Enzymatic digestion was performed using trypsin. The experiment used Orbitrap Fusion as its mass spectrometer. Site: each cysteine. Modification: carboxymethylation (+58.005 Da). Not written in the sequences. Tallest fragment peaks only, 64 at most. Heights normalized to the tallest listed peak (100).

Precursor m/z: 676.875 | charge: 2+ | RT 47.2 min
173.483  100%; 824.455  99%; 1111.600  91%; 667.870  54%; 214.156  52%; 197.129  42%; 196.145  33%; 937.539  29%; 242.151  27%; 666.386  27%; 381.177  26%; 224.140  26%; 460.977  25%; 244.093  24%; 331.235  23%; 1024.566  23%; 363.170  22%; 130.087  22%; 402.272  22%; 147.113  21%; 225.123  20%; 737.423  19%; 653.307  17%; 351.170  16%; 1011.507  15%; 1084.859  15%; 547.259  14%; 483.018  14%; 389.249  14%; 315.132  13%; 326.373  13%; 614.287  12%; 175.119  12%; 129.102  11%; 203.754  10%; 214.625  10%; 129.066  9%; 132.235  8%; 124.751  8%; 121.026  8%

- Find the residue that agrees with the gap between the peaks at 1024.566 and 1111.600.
  A difference of 87.034 is observed; it matches serine (S), residue mass 87.032.

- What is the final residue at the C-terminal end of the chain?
  Lysine, K.

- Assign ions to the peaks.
  147.113 y1 +K, 331.235 y3 +AL, 402.272 y4 +A, 666.386 y6 +TY, 737.423 y7 +A, 824.455 y8 +S, 937.539 y9 +L, 1024.566 y10 +S, 1111.600 y11 +S, 242.151 b2 +QL, 129.102 y1-H2O, 130.087 y1-NH3, 224.140 b2-H2O, 225.123 b2-NH3, 214.156 a2, 667.870 precursor-H2O^2

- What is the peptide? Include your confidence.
  QLSSLSATYAALK, secure, 99%

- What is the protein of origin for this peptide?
  Paramyosin (MEDL_24660, A0A8S3RM96), residues 286 to 298.

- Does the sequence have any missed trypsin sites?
  No, none.